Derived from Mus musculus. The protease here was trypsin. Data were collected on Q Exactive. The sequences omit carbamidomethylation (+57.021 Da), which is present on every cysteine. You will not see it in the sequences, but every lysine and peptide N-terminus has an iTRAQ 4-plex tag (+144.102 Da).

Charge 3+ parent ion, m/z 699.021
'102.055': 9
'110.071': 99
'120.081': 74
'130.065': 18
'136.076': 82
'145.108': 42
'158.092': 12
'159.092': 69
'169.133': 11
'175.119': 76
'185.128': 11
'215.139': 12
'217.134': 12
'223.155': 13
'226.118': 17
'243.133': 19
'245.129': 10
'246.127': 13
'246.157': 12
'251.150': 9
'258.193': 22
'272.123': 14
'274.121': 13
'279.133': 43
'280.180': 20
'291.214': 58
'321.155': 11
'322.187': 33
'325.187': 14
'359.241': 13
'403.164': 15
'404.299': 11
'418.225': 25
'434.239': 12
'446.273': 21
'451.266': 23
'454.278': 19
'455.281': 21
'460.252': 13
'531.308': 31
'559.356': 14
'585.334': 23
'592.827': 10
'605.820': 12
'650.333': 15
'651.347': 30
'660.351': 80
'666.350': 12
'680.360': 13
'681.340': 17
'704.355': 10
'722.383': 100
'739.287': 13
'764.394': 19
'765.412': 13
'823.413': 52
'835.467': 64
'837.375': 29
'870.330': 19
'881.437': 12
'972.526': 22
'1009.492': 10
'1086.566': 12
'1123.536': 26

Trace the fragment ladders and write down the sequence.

Taking the precursor at m/z 699.021 with its charge of 3+, we get a neutral mass of 2094.041 Da.

Take water plus a proton (19.018) as the start and read the y series from the C-terminus:
y1 175.119: +156.101 = R
y3 451.266: +276.147 = a mass that would fit L/I + Y
y5 651.347: +200.081 = a mass that would fit A + E
y6 722.383: +71.036 = A
y7 835.467: +113.084 = L/I
y8 972.526: +137.059 = H
y9 1086.566: +114.040 = N
Difference between MH+ and the last y ion: 1008.48 = a gap of unknown composition

The b-ion series, read from the N-terminus, with a start of 1.007 (one proton):
b1 258.193: +257.186 = L/I with the terminal +144.10
b2 418.225: +160.032 = C(+57.02)
b3 531.308: +113.083 = L/I
b4 660.351: +129.043 = E
b5 823.413: +163.062 = Y
b6 1009.492: +186.079 = W
b7 1123.536: +114.044 = N

These singly charged ions give only part of the sequence: LCLEYWNHLA(200.081 Da)(276.147 Da)R. L stands for leucine or isoleucine, which have the same mass.

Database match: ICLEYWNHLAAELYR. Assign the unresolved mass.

Gap 200.081 -> AE (200.080)
Gap 276.147 -> LY (276.147)
The whole peptide comes to 2094.048 Da, against 2094.041 measured.

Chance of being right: 0.99
Ion assignments:
722.383,y6
110.071,imm H
136.076,imm Y
660.351,b4
175.119,y1
159.092,imm W
835.467,y7
823.413,b5
145.108,tag ion
322.187,internal HLA
531.308,b3
651.347,y5
1123.536,b7
418.225,b2
451.266,y3
258.193,b1
972.526,y8
243.133,internal LE
403.164,internal CLE
272.123,internal AAE
274.121,internal CL
246.127,internal CL-CO
223.155,internal HL-CO
1086.566,y9
158.092,y1-NH3
434.239,y3-NH3
215.139,internal LE-CO
185.128,internal LA
321.155,y2-NH3
1009.492,b6
102.055,imm E
251.150,internal HL